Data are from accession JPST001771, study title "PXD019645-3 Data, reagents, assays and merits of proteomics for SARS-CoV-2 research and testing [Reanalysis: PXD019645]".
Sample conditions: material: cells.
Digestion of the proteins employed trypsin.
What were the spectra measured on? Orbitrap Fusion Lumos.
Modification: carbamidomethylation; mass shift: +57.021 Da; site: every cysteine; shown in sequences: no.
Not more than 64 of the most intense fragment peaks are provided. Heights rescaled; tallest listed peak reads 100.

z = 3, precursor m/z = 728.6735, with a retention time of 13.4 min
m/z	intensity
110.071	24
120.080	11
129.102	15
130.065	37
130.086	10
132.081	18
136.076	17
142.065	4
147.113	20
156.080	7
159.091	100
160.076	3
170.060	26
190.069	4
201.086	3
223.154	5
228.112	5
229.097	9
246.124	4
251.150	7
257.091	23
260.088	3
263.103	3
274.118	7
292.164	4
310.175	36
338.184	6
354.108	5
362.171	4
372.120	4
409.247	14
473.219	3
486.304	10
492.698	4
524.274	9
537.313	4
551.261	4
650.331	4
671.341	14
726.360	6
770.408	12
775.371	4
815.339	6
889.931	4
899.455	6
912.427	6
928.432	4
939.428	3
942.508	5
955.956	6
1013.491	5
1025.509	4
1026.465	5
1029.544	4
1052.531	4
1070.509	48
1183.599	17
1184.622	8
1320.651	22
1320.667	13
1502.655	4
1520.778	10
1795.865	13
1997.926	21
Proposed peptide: WSDGSMSLHLGNEVFDVYK, probability 99%
Modifications: none; Molecular formula: C98H142N24O31S; Calculated monoisotopic mass: 2182.9994 Da; Mass error: -0.3 ppm; Explained intensity: 65%; Backbone bonds with an ion: 15 of 18; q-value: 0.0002; Neutral mass: 2182.999 Da
Assignments:
147.11 y1+
310.18 y2+
409.25 y3+
524.27 y4+
671.34 y5+
770.41 y6+
899.46 y7+
1013.49 y8+
1070.51 y9+
1183.60 y10+
1320.65 y11+
1520.78 y13+
1795.87 y16+
955.96 y17++
1997.93 y18+
274.12 b2+
129.10 y1-H2O+
130.09 y1-NH3+
292.16 y2-H2O+
889.93 y16-NH3++
246.12 a2+
223.15 internal LH-CO
251.15 internal LH
260.09 internal SDG
263.10 internal FD
338.18 internal SLH
362.17 internal VFD
110.07 immonium H
120.08 immonium F
136.08 immonium Y
159.09 immonium W